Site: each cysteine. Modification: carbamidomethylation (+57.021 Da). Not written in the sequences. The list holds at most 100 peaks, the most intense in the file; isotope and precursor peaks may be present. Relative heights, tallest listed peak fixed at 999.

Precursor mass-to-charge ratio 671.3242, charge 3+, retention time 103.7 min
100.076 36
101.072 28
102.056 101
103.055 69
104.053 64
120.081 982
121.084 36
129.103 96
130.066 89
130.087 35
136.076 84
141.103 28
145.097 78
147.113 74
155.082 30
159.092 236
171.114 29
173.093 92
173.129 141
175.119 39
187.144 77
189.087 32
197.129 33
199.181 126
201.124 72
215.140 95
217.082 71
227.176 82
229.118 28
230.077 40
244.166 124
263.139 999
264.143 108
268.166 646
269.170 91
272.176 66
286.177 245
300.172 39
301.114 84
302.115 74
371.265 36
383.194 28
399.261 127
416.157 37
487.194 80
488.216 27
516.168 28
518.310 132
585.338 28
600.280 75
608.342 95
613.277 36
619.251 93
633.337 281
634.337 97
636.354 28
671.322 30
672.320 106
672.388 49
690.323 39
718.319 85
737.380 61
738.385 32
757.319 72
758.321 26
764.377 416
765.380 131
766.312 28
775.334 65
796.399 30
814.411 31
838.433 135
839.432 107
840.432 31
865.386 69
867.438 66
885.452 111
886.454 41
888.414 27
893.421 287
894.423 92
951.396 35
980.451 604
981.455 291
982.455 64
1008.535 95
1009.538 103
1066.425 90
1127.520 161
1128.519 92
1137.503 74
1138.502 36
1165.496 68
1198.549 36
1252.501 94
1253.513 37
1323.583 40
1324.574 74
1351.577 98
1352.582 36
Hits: {"ATILWDNAFSEMDRVPF": 0.99}
Bond coverage: 12 of 16; Protein match: Signal transducer and activator of transcription 6 (STAT6, P42226); Location: 424-440; Observed mass: 2010.951 Da; Residues whose order the peaks leave open: A1-T2, D6-N7, R14-V15, P16-F17
Matched peaks: 102.056 = Imm-E, 104.053 = Imm-M, 120.081 = Imm-F, 121.084 = Imm-F isotope, 145.097 = a2, 155.082 = b2-H2O, 159.092 = Imm-W, 173.093 = b2, 187.144 = int(TI-CO), 189.087 = int(SE-CO), 197.129 = int(VP), 199.181 = int(IL-CO), 215.140 = int(TI), 217.082 = int(SE), 227.176 = int(IL), 230.077 = int(DN), 263.139 = y2, 264.143 = y2 isotope, 268.166 = b3-H2O, 269.170 = b3-H2O isotope, 272.176 = int(LW-CO), 286.177 = b3, 300.172 = int(LW), 301.114 = int(DNA), 302.115 = int(WD), 371.265 = a4, 399.261 = b4, 416.157 = int(WDN), 487.194 = int(WDNA), 518.310 = y4, 585.338 = b5, 633.337 = y5, 634.337 = y5 isotope, 671.322 = precursor+++, 764.377 = y6, 765.380 = y6 isotope, 796.399 = b7-H2O, 814.411 = b7, 867.438 = b8-H2O, 885.452 = b8, 886.454 = b8 isotope, 893.421 = y7, 894.423 = y7 isotope, 980.451 = y8, 981.455 = y8 isotope, 982.455 = y8 2nd isotope, 1127.520 = y9, 1128.519 = y9 isotope, 1198.549 = y10

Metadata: In terms of species, the sample is from Homo sapiens. How were the ions fragmented? By HCD.